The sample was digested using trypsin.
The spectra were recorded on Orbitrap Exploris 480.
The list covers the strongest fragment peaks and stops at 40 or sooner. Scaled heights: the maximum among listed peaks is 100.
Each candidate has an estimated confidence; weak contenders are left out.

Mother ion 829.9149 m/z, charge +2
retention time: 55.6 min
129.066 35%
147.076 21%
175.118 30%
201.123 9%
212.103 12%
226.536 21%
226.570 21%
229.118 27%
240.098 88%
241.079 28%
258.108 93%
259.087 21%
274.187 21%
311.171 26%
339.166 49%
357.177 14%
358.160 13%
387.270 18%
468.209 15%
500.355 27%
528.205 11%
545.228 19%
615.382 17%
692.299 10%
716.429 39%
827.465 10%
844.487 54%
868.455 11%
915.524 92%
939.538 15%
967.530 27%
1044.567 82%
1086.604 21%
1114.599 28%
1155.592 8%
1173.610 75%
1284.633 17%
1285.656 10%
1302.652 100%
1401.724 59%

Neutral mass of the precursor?
From (m/z − 1.00728) × 2 we get 1657.815 Da.

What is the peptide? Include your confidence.
EQVEEEAQTDLIVR (very high, 99%)

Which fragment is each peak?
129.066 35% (unknown)
147.076 21% (unknown)
175.118 30% (y1)
201.123 9% (int VE-CO)
212.103 12% (unknown)
226.536 21% (unknown)
226.570 21% (unknown)
229.118 27% (int VE)
240.098 88% (b2-H2O)
241.079 28% (b2-NH3)
258.108 93% (b2)
259.087 21% (unknown)
274.187 21% (y2)
311.171 26% (unknown)
339.166 49% (b3-H2O)
357.177 14% (b3)
358.160 13% (int VEE)
387.270 18% (y3)
468.209 15% (b4-H2O)
500.355 27% (y4)
528.205 11% (unknown)
545.228 19% (unknown)
615.382 17% (y5)
692.299 10% (unknown)
716.429 39% (y6)
827.465 10% (y7-NH3)
844.487 54% (y7)
868.455 11% (unknown)
915.524 92% (y8)
939.538 15% (unknown)
967.530 27% (unknown)
1044.567 82% (y9)
1086.604 21% (unknown)
1114.599 28% (unknown)
1155.592 8% (y10-H2O)
1173.610 75% (y10)
1284.633 17% (y11-H2O)
1285.656 10% (unknown)
1302.652 100% (y11)
1401.724 59% (y12)

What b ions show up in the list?
b2 and b3.

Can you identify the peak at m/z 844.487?
Ion y7 is the peak at m/z 844.487: the last 7 residues (QTDLIVR), charge 1+.

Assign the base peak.
The signal at m/z 1302.652 corresponds to y11, namely the last 11 residues (EEEAQTDLIVR), charge 1+.